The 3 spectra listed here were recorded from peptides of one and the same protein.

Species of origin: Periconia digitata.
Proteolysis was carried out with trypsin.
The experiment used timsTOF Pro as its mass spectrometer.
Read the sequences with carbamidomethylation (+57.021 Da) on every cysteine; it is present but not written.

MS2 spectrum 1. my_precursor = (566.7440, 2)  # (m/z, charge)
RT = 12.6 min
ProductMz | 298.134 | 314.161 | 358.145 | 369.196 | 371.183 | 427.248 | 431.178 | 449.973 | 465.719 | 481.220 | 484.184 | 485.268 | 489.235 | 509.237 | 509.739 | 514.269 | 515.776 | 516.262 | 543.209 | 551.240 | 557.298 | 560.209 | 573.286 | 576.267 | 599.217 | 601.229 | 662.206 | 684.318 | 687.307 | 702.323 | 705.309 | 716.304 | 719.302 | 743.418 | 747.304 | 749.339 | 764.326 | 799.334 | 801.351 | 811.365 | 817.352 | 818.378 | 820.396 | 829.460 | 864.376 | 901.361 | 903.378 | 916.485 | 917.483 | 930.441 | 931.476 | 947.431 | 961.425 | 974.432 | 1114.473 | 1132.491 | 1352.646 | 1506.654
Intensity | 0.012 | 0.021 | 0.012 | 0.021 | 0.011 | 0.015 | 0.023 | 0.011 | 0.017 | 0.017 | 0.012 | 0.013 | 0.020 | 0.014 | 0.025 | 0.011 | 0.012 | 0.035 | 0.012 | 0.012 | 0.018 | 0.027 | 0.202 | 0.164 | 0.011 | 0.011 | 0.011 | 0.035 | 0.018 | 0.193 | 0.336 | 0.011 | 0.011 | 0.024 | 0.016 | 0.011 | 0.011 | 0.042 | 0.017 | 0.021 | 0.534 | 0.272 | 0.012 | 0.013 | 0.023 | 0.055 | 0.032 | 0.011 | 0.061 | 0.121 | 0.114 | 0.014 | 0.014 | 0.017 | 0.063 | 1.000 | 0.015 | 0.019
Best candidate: DSLDEGFHGR, confident, 99%
Annotation: 369.196 (y3) | 516.262 (y4) | 573.286 (y5) | 702.323 (y6) | 817.352 (y7) | 930.441 (y8) | 465.719 (y8^2+) | 509.237 (y9^2+) | 431.178 (b4) | 560.209 (b5) | 901.361 (b8) | 684.318 (y6-H2O) | 799.334 (y7-H2O) | 298.134 (b3-H2O) | 599.217 (b6-H2O) | 1132.491 (precursor)
Probable co-eluting peptide: AEILESEGQR (2+, m/z 566.28): 427.248 (b4) | 489.235 (y4) | 576.267 (y5) | 705.309 (y6) | 931.476 (y8)

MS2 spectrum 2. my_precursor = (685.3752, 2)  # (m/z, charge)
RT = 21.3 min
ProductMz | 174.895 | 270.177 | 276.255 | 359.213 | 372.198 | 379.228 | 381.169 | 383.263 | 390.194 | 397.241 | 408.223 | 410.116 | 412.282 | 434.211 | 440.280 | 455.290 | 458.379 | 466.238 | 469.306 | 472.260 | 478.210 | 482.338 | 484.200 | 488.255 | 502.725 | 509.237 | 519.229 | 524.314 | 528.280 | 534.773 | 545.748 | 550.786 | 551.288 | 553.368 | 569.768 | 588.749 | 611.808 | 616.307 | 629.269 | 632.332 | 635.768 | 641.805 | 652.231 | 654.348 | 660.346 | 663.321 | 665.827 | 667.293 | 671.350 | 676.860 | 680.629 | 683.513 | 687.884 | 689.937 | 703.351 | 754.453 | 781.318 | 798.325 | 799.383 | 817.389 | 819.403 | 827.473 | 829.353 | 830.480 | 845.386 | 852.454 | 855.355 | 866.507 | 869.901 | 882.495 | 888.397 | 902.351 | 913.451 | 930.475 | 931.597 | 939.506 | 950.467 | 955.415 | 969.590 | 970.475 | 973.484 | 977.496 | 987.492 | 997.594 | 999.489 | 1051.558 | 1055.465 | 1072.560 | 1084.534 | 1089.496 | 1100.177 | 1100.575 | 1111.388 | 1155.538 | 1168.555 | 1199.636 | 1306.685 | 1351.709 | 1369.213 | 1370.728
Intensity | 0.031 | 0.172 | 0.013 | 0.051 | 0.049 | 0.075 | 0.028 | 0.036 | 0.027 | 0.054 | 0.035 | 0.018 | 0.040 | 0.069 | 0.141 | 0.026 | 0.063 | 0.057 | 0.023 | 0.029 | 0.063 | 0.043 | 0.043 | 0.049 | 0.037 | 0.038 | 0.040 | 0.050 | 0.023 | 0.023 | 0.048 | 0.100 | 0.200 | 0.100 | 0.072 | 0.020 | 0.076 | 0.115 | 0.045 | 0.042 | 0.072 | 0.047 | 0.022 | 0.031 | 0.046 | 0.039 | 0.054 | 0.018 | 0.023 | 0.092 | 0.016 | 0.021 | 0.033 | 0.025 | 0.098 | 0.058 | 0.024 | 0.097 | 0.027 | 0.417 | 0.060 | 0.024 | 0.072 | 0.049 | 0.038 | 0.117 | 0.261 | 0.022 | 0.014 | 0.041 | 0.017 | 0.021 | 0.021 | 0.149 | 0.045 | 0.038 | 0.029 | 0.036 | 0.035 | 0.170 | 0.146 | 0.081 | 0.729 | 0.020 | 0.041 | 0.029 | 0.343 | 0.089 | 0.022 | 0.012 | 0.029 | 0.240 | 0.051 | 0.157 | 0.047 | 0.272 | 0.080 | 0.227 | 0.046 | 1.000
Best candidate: VAVLGLNSQGGAQR, confident, 99%
Annotation: 488.255 (y5) | 616.307 (y6) | 703.351 (y7) | 817.389 (y8) | 930.475 (y9) | 987.492 (y10) | 1100.575 (y11) | 550.786 (y11^2+) | 1199.636 (y12) | 270.177 (b3) | 383.263 (b4) | 440.280 (b5) | 553.368 (b6) | 754.453 (b8) | 882.495 (b9) | 939.506 (b10) | 799.383 (y8-H2O) | 913.451 (y9-NH3) | 970.475 (y10-NH3) | 676.860 (precursor-NH3^2+)

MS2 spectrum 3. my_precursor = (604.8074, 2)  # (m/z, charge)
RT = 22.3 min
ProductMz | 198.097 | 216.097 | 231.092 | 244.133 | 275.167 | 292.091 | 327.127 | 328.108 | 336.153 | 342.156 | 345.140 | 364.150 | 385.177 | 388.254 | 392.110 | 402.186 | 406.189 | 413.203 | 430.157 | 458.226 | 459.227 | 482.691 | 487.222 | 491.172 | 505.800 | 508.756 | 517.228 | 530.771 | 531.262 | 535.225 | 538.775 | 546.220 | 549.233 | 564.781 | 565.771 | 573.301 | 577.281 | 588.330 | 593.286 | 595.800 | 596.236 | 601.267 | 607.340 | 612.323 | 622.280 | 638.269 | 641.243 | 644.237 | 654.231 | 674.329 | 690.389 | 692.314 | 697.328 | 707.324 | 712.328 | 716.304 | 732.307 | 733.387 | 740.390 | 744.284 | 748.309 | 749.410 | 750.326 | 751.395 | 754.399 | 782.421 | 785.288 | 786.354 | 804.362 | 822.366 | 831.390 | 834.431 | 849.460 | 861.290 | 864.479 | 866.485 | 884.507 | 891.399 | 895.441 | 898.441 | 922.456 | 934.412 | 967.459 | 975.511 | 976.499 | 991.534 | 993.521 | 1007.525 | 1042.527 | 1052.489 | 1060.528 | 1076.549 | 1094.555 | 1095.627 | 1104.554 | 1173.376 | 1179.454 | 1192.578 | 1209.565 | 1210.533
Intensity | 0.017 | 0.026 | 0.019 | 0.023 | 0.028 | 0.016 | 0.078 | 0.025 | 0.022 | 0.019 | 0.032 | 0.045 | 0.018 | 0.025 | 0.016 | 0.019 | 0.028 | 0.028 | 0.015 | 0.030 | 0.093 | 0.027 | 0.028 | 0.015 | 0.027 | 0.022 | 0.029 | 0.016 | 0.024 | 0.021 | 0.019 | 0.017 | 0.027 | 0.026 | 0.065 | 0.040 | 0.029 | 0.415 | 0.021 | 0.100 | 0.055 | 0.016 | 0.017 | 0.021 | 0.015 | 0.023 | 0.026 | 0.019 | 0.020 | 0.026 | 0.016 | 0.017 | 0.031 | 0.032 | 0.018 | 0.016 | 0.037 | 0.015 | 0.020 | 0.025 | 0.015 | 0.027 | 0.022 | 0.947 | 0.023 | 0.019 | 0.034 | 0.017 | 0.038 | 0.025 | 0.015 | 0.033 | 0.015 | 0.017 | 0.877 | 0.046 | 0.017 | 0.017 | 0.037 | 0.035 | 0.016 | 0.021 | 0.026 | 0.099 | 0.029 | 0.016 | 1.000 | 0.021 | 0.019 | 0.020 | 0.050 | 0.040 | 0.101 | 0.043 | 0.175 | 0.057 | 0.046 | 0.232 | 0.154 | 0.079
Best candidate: NTELYEALQK, confident, 99%
Annotation: 275.167 (y2) | 388.254 (y3) | 588.330 (y5) | 751.395 (y6) | 864.479 (y7) | 993.521 (y8) | 1094.555 (y9) | 216.097 (b2) | 345.140 (b3) | 458.226 (b4) | 750.326 (b6) | 733.387 (y6-H2O) | 975.511 (y8-H2O) | 976.499 (y8-NH3) | 1076.549 (y9-H2O) | 327.127 (b3-H2O) | 328.108 (b3-NH3) | 595.800 (precursor-H2O^2+) | 364.150 (internal-YEA)

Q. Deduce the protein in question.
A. Mmc1 C-terminal domain-containing protein (PDIGIT_LOCUS2692, A0A9W4U593).

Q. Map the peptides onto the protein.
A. NTELYEALQK (65-74), VAVLGLNSQGGAQR (106-119), DSLDEGFHGR (394-403).

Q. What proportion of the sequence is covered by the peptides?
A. In residues: 34 of 665, or 5%.